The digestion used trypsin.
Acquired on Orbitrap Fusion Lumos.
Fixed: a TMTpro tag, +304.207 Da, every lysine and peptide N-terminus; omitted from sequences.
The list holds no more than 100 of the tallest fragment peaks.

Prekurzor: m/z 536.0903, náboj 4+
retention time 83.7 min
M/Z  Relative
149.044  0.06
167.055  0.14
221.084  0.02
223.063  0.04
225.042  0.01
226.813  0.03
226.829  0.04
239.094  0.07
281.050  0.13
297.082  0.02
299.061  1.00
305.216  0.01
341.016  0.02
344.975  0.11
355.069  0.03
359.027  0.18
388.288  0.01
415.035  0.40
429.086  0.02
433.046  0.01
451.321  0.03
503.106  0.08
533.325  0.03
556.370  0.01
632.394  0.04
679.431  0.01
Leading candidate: LDVLDGLKEVK
P(correct): 0.90
Modifications: only the fixed ones | Explained intensity: 6% | Cleavages seen: 5 of 10 | Neutral mass: 2140.332 Da | Order not fixed by the main ion series: L1-D2, L4-L7, E9-V10
Peak assignments: 305.216 -> tag ion, 451.321 -> y1, 533.325 -> b2, 556.370 -> y4^2, 632.394 -> b3, 679.431 -> y3